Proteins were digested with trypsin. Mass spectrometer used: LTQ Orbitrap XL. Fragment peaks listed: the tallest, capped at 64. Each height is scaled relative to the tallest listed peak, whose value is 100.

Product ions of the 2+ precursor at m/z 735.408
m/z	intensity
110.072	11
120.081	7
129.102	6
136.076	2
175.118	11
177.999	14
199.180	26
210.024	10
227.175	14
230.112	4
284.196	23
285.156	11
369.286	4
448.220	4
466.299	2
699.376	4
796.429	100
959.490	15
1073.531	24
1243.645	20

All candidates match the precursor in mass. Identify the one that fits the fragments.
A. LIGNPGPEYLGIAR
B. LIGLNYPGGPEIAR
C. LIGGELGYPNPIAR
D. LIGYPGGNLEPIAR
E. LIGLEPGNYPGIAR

Result: B, LIGLNYPGGPEIAR. Looking at matched b and y ions, we get 4 for A, 8 for B, 4 for C, 4 for D and 5 for E.

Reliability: high
Assignments:
imm Y: 136.08
y_1+: 175.12
a_2+: 199.18
b_2+: 227.18
b_3+: 284.20
int(GLN): 285.16
int(GLNY): 448.22
y_7+: 699.38
y_8+: 796.43
y_9+: 959.49
y_10+: 1073.53
y_12+: 1243.65